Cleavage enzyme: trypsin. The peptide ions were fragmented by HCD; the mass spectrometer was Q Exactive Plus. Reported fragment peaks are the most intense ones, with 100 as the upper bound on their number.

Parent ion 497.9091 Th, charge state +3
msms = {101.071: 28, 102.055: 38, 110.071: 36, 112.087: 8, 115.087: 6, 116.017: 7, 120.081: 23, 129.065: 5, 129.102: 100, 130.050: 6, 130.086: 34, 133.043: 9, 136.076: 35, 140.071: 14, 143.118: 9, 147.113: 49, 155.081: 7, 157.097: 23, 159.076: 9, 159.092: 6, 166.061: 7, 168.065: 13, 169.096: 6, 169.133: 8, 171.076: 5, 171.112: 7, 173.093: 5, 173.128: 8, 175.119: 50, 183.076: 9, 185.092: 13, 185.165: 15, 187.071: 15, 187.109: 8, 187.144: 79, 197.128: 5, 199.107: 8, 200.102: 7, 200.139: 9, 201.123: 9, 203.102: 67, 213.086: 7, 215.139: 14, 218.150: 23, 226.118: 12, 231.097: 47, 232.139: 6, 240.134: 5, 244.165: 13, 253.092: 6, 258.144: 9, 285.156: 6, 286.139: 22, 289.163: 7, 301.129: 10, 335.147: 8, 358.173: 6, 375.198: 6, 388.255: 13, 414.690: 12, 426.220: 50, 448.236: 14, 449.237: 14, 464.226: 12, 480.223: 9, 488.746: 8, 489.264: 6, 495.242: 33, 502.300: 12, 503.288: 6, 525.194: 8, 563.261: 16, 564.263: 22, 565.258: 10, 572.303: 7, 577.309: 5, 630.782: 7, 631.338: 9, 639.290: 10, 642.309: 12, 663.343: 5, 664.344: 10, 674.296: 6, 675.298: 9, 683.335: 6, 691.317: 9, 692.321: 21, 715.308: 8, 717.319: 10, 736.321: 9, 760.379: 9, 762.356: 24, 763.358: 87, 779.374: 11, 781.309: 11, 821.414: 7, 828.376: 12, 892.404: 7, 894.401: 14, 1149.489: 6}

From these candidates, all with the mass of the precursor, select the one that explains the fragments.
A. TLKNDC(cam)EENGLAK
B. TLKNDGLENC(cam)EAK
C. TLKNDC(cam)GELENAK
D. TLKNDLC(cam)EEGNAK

TLKNDC(cam)EENGLAK, listed as A. Matched ions (b and y): 10 for A, 6 for B, 7 for C and 6 for D.

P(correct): 0.99
Labelled peaks: Imm-E 102.055, y1-H2O 129.102, y1-NH3 130.086, Imm-C(cam) 133.043, y1 147.113, a2 187.144, b2-H2O 197.128, y2-H2O 200.139, y2-NH3 201.123, b2 215.139, y2 218.150, y4 388.255, y12+++ 464.226, y5 502.300, b5 572.303, y11-NH3++ 630.782, y6 631.338, y11++ 639.290, b6-NH3 715.308, y7 760.379, y10 1149.489